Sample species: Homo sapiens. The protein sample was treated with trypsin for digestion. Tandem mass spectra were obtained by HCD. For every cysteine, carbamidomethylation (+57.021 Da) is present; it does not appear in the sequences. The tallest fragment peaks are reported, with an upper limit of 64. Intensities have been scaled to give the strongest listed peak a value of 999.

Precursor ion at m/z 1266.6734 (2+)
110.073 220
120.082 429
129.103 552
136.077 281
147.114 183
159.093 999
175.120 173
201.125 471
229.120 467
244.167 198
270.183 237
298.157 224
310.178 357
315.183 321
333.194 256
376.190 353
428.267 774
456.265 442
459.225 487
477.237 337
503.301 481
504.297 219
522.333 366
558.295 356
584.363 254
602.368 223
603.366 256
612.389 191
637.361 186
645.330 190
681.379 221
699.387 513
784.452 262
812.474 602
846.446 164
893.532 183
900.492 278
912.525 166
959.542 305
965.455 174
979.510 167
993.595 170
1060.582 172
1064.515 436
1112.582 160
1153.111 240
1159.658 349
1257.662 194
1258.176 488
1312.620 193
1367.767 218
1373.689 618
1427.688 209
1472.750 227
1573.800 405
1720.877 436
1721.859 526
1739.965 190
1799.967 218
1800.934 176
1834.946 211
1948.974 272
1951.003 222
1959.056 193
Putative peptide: VGLWKDIFTVSMNEKFDLVYK
Est. probability: 99%
Other possibilities: n/a
Formula: C120H182N26O32S
Monoisotopic mass: 2531.3134 Da
Explained intensity: 57%
Backbone bonds with an ion: 13 of 20
Protein: Sulfotransferase 4A1 (SULT4A1, Q9BR01)
Position in protein: 250-270
Precursor neutral mass: 2531.332 Da
Residues the ladder does not order: V1-L3, S11-E14, K15-F16, L18-V19
Annotation:
147.114,y1
310.178,y2
522.333,y4
637.361,y5
912.525,y7
1373.689,y11
1472.750,y12
1573.800,y13
1720.877,y14
1948.974,y16
270.183,b3
456.265,b4
584.363,b5
699.387,b6
812.474,b7
959.542,b8
1060.582,b9
1159.658,b10
681.379,b6-H2O
129.103,a2
428.267,a4
1257.662,parent-H2O++
201.125,int(TV)
229.120,int(DI)
315.183,int(WK)
376.190,int(DIF)
477.237,int(DIFT)
120.082,immonium F
136.077,immonium Y
159.093,immonium W